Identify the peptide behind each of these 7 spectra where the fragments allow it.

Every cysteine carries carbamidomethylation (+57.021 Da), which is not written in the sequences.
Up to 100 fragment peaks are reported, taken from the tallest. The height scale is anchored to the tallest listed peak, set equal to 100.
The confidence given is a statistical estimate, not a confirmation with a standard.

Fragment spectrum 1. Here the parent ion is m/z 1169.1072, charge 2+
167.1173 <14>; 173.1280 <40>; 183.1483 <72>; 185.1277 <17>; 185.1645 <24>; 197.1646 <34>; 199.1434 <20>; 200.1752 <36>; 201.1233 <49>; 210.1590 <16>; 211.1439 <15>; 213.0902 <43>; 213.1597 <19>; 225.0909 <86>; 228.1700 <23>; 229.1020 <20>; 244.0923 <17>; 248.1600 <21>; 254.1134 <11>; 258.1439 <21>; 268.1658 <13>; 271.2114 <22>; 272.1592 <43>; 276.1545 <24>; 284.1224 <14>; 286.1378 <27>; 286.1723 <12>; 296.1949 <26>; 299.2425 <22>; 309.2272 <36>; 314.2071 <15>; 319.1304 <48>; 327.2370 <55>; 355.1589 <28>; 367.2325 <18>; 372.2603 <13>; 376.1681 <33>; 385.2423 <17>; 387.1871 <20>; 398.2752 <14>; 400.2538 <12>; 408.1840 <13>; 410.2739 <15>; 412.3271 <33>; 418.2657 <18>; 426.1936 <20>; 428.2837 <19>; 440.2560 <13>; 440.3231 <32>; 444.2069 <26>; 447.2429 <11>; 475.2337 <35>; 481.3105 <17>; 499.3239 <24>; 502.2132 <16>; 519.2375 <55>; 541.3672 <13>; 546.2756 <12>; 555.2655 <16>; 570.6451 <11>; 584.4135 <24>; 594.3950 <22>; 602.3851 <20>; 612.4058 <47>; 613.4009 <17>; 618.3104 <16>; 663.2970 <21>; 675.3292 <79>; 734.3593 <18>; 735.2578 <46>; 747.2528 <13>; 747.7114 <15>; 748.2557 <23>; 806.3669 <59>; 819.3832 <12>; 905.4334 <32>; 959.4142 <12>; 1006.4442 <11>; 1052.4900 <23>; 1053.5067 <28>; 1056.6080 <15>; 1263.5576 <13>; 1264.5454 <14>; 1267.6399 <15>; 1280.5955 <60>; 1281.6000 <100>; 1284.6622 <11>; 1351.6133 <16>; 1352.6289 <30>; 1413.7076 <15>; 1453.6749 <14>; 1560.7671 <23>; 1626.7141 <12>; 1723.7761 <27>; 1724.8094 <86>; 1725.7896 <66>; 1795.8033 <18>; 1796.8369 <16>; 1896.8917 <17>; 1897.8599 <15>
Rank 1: KVVITAPSSTAPMFVM(+15.99)GVNEDK (prob. 0.35) or KVVITAPSSTAPM(+15.99)FVMGVNEDK (prob. 0.20)
Measured neutral mass: 2336.200 Da
Explained peaks, assuming the first: y16 = 1725.7896 | y17 = 1796.8369 | y18 = 1897.8599 | b2 = 228.1700 | b3 = 327.2370 | b4 = 440.3231 | b5 = 541.3672 | b6 = 612.4058 | y11-H2O = 1264.5454 | y15-NH3++ = 806.3669 | b2-H2O = 210.1590 | b2-NH3 = 211.1439 | b3-H2O = 309.2272 | b6-H2O = 594.3950 | a2 = 200.1752 | a3 = 299.2425 | a4 = 412.3271 | a6 = 584.4135

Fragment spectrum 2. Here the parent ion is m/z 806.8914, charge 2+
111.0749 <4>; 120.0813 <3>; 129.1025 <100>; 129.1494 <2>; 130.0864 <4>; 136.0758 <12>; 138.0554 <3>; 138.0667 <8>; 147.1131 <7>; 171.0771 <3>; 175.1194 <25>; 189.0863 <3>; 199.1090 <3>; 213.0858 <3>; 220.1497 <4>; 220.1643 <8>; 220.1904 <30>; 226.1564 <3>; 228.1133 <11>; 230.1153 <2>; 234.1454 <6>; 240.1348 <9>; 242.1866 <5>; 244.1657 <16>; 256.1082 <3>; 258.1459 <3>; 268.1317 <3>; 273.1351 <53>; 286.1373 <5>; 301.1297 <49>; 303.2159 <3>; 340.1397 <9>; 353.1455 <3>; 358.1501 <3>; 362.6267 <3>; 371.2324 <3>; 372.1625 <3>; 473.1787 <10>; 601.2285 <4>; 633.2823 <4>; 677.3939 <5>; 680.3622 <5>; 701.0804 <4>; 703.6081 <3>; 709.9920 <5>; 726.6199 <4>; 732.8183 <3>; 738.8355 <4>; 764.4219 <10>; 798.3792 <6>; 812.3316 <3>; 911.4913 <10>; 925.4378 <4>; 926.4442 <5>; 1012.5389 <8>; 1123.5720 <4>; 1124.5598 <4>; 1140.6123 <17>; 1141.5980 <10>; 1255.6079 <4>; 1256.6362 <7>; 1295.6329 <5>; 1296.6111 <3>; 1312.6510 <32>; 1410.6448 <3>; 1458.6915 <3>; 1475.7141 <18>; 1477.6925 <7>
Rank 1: HYGDQTFSSSTVKR (prob. 0.99)
Calculated monoisotopic mass: 1611.7641 Da | Precursor error: +2.5 ppm | Share of listed intensity explained: 48% | Bonds covered: 10 of 13 | Protein match: Plasma membrane ATPase 1 (PMA1, P05030) | Residues: 240-253 | Measured neutral mass: 1611.768 Da
Explained peaks: y1 = 175.1194 | y2 = 303.2159 | y6 = 677.3939 | y7 = 764.4219 | y8 = 911.4913 | y9 = 1012.5389 | y10 = 1140.6123 | y11 = 1255.6079 | y12 = 1312.6510 | y13 = 1475.7141 | b2 = 301.1297 | b3 = 358.1501 | b4 = 473.1787 | b5 = 601.2285 | y10-NH3 = 1123.5720 | y12-NH3 = 1295.6329 | y13-NH3 = 1458.6915 | b3-H2O = 340.1397 | a2 = 273.1351 | p-NH3++ = 798.3792 | internal ST-H2O = 171.0771 | internal ST = 189.0863 | internal QT = 230.1153 | imm(F) = 120.0813 | imm(Y) = 136.0758

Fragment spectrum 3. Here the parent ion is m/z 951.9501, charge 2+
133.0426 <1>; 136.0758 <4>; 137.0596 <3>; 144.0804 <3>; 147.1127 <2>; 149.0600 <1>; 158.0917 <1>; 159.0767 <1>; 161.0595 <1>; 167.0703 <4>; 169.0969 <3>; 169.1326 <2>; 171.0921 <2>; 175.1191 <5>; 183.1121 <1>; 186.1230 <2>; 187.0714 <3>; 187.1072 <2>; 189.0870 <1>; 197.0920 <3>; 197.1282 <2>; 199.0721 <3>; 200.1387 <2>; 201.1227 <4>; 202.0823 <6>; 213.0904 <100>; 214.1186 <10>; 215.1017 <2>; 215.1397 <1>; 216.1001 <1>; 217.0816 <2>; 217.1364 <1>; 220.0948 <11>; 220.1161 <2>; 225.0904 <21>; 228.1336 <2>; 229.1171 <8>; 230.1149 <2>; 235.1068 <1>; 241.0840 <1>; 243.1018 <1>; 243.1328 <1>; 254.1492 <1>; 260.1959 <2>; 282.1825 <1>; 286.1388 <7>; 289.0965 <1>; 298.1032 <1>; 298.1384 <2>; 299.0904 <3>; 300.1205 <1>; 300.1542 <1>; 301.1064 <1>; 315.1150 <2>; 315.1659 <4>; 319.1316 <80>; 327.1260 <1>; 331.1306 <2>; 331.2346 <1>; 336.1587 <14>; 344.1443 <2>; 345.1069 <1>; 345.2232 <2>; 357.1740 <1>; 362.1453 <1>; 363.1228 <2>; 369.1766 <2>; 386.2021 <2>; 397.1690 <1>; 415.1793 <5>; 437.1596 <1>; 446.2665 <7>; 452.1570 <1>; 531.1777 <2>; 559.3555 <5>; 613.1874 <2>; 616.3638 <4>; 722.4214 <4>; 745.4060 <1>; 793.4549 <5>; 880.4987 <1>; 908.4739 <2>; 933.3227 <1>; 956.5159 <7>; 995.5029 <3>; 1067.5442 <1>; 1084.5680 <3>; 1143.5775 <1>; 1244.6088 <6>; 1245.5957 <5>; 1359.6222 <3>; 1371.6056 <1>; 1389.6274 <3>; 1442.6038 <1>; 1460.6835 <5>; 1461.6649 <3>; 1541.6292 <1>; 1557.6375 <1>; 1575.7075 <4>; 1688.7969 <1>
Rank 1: ADVEVSCFSYEGIDAIK (prob. 0.90)
Calculated monoisotopic mass: 1901.8717 Da | Precursor error: +7.3 ppm | Share of listed intensity explained: 11% | Bonds covered: 12 of 16 | Protein match: Eukaryotic translation initiation factor 2 subunit alpha (SUI2, P20459) | Residues: 186-202 | Measured neutral mass: 1901.886 Da
Explained peaks: y1 = 147.1127 | y2 = 260.1959 | y3 = 331.2346 | y4 = 446.2665 | y6 = 616.3638 | y7 = 745.4060 | y8 = 908.4739 | y9 = 995.5029 | y12 = 1389.6274 | b2 = 187.0714 | b3 = 286.1388 | b4 = 415.1793 | y12-H2O = 1371.6056 | b4-H2O = 397.1690 | a2 = 159.0767 | imm(C(cam)) = 133.0426 | imm(Y) = 136.0758

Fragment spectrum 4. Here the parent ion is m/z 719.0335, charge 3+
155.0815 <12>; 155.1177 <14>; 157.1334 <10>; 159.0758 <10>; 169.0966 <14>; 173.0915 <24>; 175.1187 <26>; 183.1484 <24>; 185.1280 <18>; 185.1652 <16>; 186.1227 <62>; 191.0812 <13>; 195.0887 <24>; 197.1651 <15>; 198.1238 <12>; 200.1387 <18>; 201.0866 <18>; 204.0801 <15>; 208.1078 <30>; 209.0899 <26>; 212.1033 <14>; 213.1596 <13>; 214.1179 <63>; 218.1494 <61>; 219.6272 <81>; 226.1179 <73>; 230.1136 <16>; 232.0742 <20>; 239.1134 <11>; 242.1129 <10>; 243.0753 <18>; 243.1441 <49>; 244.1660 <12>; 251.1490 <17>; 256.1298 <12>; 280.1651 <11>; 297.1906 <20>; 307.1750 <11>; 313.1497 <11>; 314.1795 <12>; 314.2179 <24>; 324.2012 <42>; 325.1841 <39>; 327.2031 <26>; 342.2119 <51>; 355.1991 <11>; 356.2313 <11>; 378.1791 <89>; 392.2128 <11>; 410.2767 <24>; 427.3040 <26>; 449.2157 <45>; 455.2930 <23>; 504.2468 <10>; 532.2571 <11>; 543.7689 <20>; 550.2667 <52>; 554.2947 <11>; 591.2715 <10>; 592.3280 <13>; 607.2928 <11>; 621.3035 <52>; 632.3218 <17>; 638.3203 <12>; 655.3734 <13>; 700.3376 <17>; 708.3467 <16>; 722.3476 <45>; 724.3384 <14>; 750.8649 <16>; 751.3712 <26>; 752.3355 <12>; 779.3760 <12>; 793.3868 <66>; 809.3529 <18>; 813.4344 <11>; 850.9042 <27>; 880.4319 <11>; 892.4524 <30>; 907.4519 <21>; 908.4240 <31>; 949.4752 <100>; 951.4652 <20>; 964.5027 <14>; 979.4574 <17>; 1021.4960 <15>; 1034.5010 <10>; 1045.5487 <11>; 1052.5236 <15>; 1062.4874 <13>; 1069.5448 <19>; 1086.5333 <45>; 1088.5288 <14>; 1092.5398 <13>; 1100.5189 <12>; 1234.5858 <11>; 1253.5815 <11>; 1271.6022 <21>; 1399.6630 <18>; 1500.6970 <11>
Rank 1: KNVIAETGAGQHGVATATACAK (prob. 0.99)
Calculated monoisotopic mass: 2154.0852 Da | Precursor error: -3.0 ppm | Share of listed intensity explained: 67% | Bonds covered: 17 of 21 | Protein match: Tryptophan synthase (TRP5, P00931) | Residues: 401-422 | Measured neutral mass: 2154.079 Da
Explained peaks: y2 = 218.1494 | y3 = 378.1791 | y4 = 449.2157 | y5 = 550.2667 | y6 = 621.3035 | y7 = 722.3476 | y8 = 793.3868 | y9 = 892.4524 | y10 = 949.4752 | y11 = 1086.5333 | y11++ = 543.7689 | y13 = 1271.6022 | y15 = 1399.6630 | y15++ = 700.3376 | y16 = 1500.6970 | y16++ = 750.8649 | y18++ = 850.9042 | y19++ = 907.4519 | y20+++ = 638.3203 | b2 = 243.1441 | b3 = 342.2119 | b4 = 455.2930 | b6 = 655.3734 | b8 = 813.4344 | b11 = 1069.5448 | b13++ = 632.3218 | y2-H2O = 200.1387 | y5-H2O = 532.2571 | y13-H2O = 1253.5815 | b2-NH3 = 226.1179 | b3-H2O = 324.2012 | b3-NH3 = 325.1841 | b11-NH3 = 1052.5236 | a3 = 314.2179 | a4 = 427.3040 | internal AT-H2O = 155.0815 | internal IA-CO = 157.1334 | internal TG = 159.0758 | internal AT = 173.0915 | internal IA = 185.1280 | internal VI-CO = 185.1652 | internal NV-CO = 186.1227 | internal HG = 195.0887 | internal AE = 201.0866 | internal AC-CO = 204.0801 | internal TGA-H2O = 212.1033 | internal VI = 213.1596 | internal NV = 214.1179 | internal TGA = 230.1136 | internal AC = 232.0742 | internal NVI = 327.2031 | y16++ isotope = 751.3712

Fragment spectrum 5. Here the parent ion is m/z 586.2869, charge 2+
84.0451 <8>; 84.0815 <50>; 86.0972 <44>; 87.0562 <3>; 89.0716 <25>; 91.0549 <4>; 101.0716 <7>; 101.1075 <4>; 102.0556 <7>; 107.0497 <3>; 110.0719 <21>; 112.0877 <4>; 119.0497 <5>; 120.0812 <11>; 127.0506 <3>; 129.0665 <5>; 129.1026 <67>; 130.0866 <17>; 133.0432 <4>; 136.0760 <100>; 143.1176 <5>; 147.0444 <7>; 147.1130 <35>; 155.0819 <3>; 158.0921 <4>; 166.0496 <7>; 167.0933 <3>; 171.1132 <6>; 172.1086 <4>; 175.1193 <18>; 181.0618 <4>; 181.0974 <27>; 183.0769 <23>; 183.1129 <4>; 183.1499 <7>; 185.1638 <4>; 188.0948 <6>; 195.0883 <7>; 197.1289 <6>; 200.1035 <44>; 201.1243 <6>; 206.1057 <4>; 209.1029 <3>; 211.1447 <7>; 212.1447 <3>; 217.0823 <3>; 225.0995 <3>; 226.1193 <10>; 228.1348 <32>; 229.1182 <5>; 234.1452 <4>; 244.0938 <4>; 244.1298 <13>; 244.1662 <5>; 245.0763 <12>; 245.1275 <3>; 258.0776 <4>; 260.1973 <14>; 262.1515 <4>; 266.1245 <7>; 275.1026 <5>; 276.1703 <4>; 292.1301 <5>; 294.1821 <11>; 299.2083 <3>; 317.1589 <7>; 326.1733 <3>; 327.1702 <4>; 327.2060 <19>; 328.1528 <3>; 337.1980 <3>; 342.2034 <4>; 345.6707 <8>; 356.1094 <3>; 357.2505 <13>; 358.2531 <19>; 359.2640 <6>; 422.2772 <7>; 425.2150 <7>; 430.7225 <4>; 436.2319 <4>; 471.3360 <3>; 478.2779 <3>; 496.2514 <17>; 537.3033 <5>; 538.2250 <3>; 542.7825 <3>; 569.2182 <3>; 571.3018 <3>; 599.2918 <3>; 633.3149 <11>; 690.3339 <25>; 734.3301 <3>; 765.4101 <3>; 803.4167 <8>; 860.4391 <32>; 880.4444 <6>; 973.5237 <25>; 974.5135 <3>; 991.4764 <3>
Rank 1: YQDEVDKFK (prob. 0.99)
Calculated monoisotopic mass: 1170.5557 Da | Precursor error: +3.0 ppm | Share of listed intensity explained: 33% | Bonds covered: 6 of 8 | Protein match: tRNA pseudouridine synthase 1 (PUS1, Q12211) | Residues: 427-435 | Measured neutral mass: 1170.559 Da
Explained peaks: y1 = 147.1130 | y2 = 294.1821 | y3 = 422.2772 | y4 = 537.3033 | y6 = 765.4101 | y7 = 880.4444 | b2 = 292.1301 | y1-H2O = 129.1026 | y1-NH3 = 130.0866 | y2-H2O = 276.1703 | y8-NH3 = 991.4764 | b2-NH3 = 275.1026 | imm(E-H2O) = 84.0451 | imm(K-NH3) = 84.0815 | imm(Q) = 101.0716 | imm(K) = 101.1075 | imm(E) = 102.0556 | imm(F) = 120.0812 | imm(Y) = 136.0760

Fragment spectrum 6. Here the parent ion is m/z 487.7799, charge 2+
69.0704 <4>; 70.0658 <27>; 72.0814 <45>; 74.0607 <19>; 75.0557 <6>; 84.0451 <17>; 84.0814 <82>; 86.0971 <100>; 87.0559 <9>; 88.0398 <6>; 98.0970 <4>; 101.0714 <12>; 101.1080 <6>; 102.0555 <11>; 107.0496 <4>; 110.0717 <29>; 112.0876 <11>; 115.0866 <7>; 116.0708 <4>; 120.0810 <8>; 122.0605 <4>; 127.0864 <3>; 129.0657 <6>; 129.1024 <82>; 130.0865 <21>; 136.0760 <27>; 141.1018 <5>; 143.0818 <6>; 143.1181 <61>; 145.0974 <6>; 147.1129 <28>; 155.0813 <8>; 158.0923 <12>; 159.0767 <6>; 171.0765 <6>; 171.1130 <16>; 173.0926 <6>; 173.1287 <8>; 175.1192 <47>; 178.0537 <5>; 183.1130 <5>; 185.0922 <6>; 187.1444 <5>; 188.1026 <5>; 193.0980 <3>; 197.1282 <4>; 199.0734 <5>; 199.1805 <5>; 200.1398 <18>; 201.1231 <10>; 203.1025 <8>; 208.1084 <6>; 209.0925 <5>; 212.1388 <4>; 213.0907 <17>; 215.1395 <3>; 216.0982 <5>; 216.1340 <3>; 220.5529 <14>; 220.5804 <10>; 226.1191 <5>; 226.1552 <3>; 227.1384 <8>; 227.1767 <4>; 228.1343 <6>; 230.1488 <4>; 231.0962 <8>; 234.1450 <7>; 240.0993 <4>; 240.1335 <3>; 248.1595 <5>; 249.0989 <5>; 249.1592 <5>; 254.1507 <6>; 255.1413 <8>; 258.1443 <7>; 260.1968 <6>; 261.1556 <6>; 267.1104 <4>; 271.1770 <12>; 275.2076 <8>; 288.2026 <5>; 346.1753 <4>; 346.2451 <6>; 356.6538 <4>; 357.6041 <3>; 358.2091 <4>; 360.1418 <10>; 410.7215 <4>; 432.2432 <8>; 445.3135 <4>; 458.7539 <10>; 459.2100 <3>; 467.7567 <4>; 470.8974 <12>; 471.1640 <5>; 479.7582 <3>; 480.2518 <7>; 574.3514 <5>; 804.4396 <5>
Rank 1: GITEEVAKK (prob. 0.99)
Calculated monoisotopic mass: 973.5444 Da | Precursor error: +0.9 ppm | Share of listed intensity explained: 47% | Bonds covered: 6 of 8 | Measured neutral mass: 973.545 Da
Explained peaks: y1 = 147.1129 | y2 = 275.2076 | y3 = 346.2451 | y4 = 445.3135 | y5 = 574.3514 | y7 = 804.4396 | b2 = 171.1130 | y1-H2O = 129.1024 | y1-NH3 = 130.0865 | b3-H2O = 254.1507 | a2 = 143.1181 | internal TEE = 360.1418 | internal TEEV = 459.2100 | imm(V) = 72.0814 | imm(T) = 74.0607 | imm(E-H2O) = 84.0451 | imm(K-NH3) = 84.0814 | imm(L/I) = 86.0971 | imm(K) = 101.1080 | imm(E) = 102.0555

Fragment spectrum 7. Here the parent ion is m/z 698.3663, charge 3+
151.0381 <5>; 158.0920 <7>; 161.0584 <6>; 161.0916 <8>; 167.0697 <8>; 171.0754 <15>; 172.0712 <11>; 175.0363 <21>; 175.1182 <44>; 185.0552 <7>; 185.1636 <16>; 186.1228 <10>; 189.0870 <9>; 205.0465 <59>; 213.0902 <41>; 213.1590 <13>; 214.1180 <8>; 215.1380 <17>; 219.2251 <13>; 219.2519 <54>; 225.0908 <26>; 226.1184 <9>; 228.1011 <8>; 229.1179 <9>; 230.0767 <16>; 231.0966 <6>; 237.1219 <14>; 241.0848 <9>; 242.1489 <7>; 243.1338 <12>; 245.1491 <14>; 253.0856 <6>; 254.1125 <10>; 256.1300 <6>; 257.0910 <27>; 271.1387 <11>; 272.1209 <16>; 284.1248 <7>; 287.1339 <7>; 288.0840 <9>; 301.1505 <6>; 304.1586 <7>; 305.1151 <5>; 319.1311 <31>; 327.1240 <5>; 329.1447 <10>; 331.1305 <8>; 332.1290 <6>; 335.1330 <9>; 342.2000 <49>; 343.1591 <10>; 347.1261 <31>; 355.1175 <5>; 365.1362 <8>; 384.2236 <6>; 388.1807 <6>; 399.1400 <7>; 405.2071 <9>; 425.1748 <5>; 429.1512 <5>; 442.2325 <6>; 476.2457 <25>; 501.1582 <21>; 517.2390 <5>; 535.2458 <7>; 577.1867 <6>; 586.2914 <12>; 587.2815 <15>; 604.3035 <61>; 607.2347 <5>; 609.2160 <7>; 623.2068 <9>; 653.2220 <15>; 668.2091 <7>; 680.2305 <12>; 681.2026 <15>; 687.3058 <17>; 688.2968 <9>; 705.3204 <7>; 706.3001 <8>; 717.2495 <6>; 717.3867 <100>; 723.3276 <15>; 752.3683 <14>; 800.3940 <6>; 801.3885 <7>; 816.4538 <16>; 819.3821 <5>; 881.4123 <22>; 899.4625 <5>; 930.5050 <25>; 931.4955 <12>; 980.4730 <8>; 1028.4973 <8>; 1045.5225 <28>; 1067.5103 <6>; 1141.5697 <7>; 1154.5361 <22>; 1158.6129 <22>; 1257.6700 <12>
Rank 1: STTYGNVLVLDNVIQATER (prob. 0.99)
Calculated monoisotopic mass: 2092.0800 Da | Precursor error: -1.4 ppm | Share of listed intensity explained: 38% | Bonds covered: 13 of 18 | Protein match: Spermidine synthase SPE3 (SPE3, Q12074) | Residues: 51-69 | Measured neutral mass: 2092.077 Da
Explained peaks: y1 = 175.1182 | y2 = 304.1586 | y3 = 405.2071 | y4 = 476.2457 | y5 = 604.3035 | y6 = 717.3867 | y7 = 816.4538 | y8 = 930.5050 | y9 = 1045.5225 | y10 = 1158.6129 | y11 = 1257.6700 | b2 = 189.0870 | b7 = 723.3276 | y1-NH3 = 158.0920 | y2-NH3 = 287.1339 | y3-NH3 = 388.1807 | y5-H2O = 586.2914 | y5-NH3 = 587.2815 | y9-NH3 = 1028.4973 | y10-NH3 = 1141.5697 | b2-H2O = 171.0754 | b3-H2O = 272.1209 | b6-NH3 = 607.2347 | b7-H2O = 705.3204 | b7-NH3 = 706.3001 | b8-NH3 = 819.3821 | a2 = 161.0916 | internal GNV = 271.1387 | internal QAT = 301.1505 | internal DNV = 329.1447 | internal YGN = 335.1330 | internal LDN = 343.1591 | internal GNVL = 384.2236

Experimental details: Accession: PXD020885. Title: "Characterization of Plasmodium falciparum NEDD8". Sample source (organism): Saccharomyces cerevisiae. Protein digestion was performed with trypsin. How were the spectra acquired? On Q Exactive HF, using HCD.